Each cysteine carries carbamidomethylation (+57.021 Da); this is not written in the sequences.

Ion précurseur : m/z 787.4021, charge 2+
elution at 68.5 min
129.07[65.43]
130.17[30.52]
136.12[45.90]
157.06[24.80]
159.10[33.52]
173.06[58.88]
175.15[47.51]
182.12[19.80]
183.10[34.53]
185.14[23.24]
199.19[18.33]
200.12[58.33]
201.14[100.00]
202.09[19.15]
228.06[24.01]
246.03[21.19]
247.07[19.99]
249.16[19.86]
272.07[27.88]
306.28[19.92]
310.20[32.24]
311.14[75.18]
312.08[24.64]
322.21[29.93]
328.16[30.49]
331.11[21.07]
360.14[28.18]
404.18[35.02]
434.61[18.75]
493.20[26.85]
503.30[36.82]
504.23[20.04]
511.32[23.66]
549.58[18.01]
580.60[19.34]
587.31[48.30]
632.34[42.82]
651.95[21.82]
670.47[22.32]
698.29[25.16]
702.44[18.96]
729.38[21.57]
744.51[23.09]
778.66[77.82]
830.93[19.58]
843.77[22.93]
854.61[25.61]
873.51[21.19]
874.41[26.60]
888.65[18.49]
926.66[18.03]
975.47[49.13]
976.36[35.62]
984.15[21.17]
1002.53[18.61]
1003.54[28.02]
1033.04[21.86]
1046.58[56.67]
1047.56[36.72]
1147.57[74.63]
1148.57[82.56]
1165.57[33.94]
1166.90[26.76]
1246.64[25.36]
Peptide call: QAQVTASADDLWIR (very high)
Precursor mass error: +0.0 ppm; Intensity explained: 39%; Bonds covered: 8 of 13; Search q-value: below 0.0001; From protein: Enhanced intracellular survival protein (MSMEG_3513, A0QY29); Taxon: Mycolicibacterium smegmatis
Peak annotations: 778.66 (precursor-18^2), 311.14 (b3-17), 1147.57 (y10), 200.12 (b2), 1046.58 (y9), 975.47 (y8), 587.31 (y4), 175.15 (y1), 1047.56 (y9 isotope), 976.36 (y8 isotope), 183.10 (b2-17), 159.10 (Imm-W), 310.20 (b3-18), 328.16 (b3), 1246.64 (y11), 157.06 (y1-18), 511.32 (b5-17), 729.38 (a8), 182.12 (b2-18), 702.44 (y5)

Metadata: Sample source (organism): Mycolicibacterium smegmatis. The proteins had been digested by trypsin. The instrument used was Orbitrap Fusion. Fragment masses are of low resolution, good to about 0.5 m/z.